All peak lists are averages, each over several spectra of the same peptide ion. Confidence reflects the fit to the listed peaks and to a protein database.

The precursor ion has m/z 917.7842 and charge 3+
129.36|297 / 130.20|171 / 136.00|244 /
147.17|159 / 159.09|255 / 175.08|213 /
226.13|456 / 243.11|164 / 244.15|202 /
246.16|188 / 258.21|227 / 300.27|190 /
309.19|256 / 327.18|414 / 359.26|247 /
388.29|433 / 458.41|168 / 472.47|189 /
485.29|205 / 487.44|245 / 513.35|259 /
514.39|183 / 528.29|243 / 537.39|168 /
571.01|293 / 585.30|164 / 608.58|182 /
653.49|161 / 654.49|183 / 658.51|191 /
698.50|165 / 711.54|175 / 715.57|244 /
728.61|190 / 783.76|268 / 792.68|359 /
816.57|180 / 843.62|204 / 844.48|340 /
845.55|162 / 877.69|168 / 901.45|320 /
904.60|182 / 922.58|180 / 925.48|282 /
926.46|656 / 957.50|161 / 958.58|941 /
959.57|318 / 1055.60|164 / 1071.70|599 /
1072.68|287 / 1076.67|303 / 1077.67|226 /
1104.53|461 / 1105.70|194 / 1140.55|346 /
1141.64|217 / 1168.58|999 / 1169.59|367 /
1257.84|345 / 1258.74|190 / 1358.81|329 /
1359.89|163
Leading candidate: MANM[+15.9949]HGWGGPLPQTWLDDQLVLQK (prob. 75%) or MANMHGW[+15.9949]GGPLPQTWLDDQLVLQK (prob. 10%) or M[+15.9949]ANMHGWGGPLPQTWLDDQLVLQK (prob. 10%)
The fragments leave the site open.
Matched peaks, taking the likeliest candidate: y1 at 147.17, imm(W) at 159.09, a2 at 175.08, y2-NH3 at 258.21, y3 at 388.29, y4 at 487.44, b10++ at 528.29, y6-NH3 at 711.54, y6 at 728.61, y13++ at 792.68, y7 at 843.62, b7 at 844.48, b7 isotope at 845.55, b8 at 901.45, y16++ at 926.46, y8 at 958.58, y8 isotope at 959.57, b10 at 1055.60, y9 at 1071.70, y9 isotope at 1072.68, a11 at 1140.55, b11 at 1168.58, b11 isotope at 1169.59, y10 at 1257.84, y10 isotope at 1258.74, y11 at 1358.81, y11 isotope at 1359.89

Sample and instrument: Sample: Zea mays. Ions fragmented via HCD. Low-resolution MS/MS; allow 0.5 m/z on fragment masses.